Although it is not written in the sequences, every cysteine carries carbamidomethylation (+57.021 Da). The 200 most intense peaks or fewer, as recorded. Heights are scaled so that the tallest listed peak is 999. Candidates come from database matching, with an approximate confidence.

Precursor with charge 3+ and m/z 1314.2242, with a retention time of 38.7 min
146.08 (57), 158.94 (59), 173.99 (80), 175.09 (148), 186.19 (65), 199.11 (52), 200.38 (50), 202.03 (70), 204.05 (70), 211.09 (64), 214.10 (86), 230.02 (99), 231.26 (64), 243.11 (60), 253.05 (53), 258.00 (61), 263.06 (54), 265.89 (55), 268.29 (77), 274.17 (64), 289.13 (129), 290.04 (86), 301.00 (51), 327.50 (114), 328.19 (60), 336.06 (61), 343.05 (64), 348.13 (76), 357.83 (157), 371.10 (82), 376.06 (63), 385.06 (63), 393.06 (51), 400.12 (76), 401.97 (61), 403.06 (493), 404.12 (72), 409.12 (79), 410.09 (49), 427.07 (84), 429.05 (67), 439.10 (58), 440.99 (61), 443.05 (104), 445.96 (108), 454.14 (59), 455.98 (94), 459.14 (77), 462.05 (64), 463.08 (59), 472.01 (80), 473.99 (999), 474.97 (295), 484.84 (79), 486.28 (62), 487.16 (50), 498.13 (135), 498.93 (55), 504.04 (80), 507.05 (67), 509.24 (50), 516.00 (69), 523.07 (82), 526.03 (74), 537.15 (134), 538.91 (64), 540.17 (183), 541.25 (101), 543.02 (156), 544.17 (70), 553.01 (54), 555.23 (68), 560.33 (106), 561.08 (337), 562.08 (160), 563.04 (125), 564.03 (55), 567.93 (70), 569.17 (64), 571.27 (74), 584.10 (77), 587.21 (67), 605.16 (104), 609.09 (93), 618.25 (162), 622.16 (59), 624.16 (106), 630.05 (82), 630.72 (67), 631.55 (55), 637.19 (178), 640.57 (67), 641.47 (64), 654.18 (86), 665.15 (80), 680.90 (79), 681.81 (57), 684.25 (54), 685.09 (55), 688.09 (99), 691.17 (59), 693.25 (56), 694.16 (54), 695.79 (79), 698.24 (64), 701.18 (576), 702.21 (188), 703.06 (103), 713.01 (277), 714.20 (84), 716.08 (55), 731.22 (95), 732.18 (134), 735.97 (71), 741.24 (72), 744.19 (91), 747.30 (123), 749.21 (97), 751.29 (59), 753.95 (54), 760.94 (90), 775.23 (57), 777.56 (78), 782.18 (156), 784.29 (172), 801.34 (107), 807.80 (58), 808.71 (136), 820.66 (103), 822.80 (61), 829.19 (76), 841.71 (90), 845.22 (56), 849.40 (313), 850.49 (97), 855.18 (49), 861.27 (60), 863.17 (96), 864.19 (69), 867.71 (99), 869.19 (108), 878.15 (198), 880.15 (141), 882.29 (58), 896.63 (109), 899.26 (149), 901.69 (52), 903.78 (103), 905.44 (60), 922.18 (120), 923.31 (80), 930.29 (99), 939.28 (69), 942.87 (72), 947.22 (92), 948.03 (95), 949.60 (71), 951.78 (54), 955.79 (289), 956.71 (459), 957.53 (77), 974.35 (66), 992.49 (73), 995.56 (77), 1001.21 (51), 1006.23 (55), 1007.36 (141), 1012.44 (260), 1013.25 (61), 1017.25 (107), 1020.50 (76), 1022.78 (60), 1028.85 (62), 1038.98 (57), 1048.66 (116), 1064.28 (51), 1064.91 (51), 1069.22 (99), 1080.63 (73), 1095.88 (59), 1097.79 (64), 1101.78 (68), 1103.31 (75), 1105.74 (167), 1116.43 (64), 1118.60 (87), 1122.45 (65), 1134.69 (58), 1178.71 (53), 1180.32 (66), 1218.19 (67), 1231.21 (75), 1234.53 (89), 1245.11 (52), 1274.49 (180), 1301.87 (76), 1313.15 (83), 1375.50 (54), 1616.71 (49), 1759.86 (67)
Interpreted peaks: y(1) = 175.09 | y(3) = 393.06 | y(4) = 540.17 | y(5) = 654.18 | y(6) = 782.18 | y(7) = 869.19 | y(10) = 1234.53 | y(14)++ = 849.40 | y(17)++ = 1012.44 | y(19)++ = 1105.74 | b(1) = 173.99 | b(2) = 289.13 | b(3) = 403.06 | b(4) = 473.99 | b(5) = 561.08 | b(7) = 749.21 | y(4)-NH3 = 523.07 | y(5)-NH3 = 637.19 | b(4)-H2O = 455.98 | b(5)-H2O = 543.02 | b(6)-H2O = 630.05 | b(7)-NH3 = 732.18 | b(8)-H2O = 878.15 | Imm-W = 158.94 | b(3) M+1 = 404.12 | b(4) M+1 = 474.97 | b(5)-H2O M+1 = 544.17 | b(5) M+1 = 562.08
Peptide call: [Acetyl]-MDNASSTFGQSDFDWDAINVGDYQLDHSQNFFAR
Assignment confidence: strong
Could also be: none in contention
Mods: acetylation on the N-terminus | Formula: C172H238N46O60S | Precursor error: -5.1 ppm | Matched intensity: 26% | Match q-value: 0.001 | Protein: Meiotic 38, isoform C (mei-38, A0A1Z1CH00) | Taxon: Drosophila melanogaster | Measured neutral mass: 3939.651 Da | Order taken from the database: S6-T7, F8-W15, D16-A17, I18-V20, G21-Q24, L25-H27, F32-A33

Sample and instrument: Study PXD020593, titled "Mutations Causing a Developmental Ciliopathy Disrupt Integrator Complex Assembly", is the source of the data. Species listed for the study: Drosophila melanogaster and Homo sapiens. Proteins were subjected to digestion with trypsin. These spectra were measured on Orbitrap Fusion. Fragment m/z values are accurate only to about 0.5.